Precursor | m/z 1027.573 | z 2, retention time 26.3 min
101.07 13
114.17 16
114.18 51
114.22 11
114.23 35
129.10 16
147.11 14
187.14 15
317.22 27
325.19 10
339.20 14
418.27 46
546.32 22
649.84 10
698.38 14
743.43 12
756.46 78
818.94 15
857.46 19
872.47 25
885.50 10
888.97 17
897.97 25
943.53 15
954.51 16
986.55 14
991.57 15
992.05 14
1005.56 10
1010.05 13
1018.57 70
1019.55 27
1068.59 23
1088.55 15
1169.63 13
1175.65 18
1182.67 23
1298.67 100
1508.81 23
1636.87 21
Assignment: APGVVYREPVTEPLQTGIK, firm
Modified residues: none
Theoretical neutral mass: 2053.1208 Da
Intensity explained: 73%
Bond coverage: 13 of 18
Order taken from the database: G3-V4, V5-R7, P9-V10, P13-L14
Fragment ions:
101.07 13 Imm-Q
114.17 16 ?
114.18 51 ?
114.22 11 ?
114.23 35 ?
129.10 16 y1-H2O
147.11 14 y1
187.14 15 ?
317.22 27 y3
325.19 10 b4
339.20 14 PLQ internal
418.27 46 y4
546.32 22 y5
649.84 10 b12²⁺
698.38 14 ?
743.43 12 b7
756.46 78 y7
818.94 15 b15²⁺
857.46 19 ?
872.47 25 b8
885.50 10 y8
888.97 17 b17-H2O²⁺
897.97 25 b17²⁺
943.53 15 y17²⁺
954.51 16 b18²⁺
986.55 14 y9
991.57 15 ?
992.05 14 y18²⁺
1005.56 10 ?
1010.05 13 ?
1018.57 70 parent-H2O²⁺
1019.55 27 ?
1068.59 23 b10
1088.55 15 ?
1169.63 13 b11
1175.65 18 ?
1182.67 23 y11
1298.67 100 b12
1508.81 23 b14
1636.87 21 b15

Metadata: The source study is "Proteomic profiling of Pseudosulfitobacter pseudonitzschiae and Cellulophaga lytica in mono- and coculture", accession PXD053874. Species listed for the study: Cellulophaga lytica and Pseudosulfitobacter pseudonitzschiae. Conditions of this sample: material: cells from agar colonies; medium: RMAR agar (1.2% agar). The protease used was trypsin. Fragment spectra were generated by HCD and measured on Orbitrap Exploris 480.